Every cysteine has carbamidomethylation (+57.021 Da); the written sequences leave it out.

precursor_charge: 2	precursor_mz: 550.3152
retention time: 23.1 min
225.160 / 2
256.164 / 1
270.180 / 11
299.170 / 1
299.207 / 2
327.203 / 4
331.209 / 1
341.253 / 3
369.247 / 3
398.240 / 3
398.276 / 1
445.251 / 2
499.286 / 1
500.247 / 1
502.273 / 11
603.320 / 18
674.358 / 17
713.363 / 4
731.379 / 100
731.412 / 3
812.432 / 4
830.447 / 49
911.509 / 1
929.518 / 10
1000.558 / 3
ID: VAVVGATGNVGR [very strong, 99%]
PTMs: none
Chemical formula: C46H82N16O15
Monoisotopic mass: 1098.6146 Da
Precursor mass error: +1.2 ppm
Matched intensity: 95%
Cleavages seen: 9 of 11
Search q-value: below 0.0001
Identified fragments: 731.379: y8, 830.447: y9, 603.320: y6, 674.358: y7, 270.180: b3, 502.273: y5, 929.518: y10, 713.363: y8-H2O, 327.203: int AVVG, 812.432: y9-H2O, 369.247: b4, 1000.558: y11, 341.253: a4, 445.251: y4, 331.209: y3, 256.164: int VVG, 911.509: y10-H2O

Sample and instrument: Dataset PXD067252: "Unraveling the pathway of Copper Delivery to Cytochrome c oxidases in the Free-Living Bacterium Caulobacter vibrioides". This sample is of Caulobacter vibrioides NA1000 origin. Recorded for this sample: strain: NA1000; material: whole cells. Digest: trypsin. The instrument in this experiment was timsTOF Pro.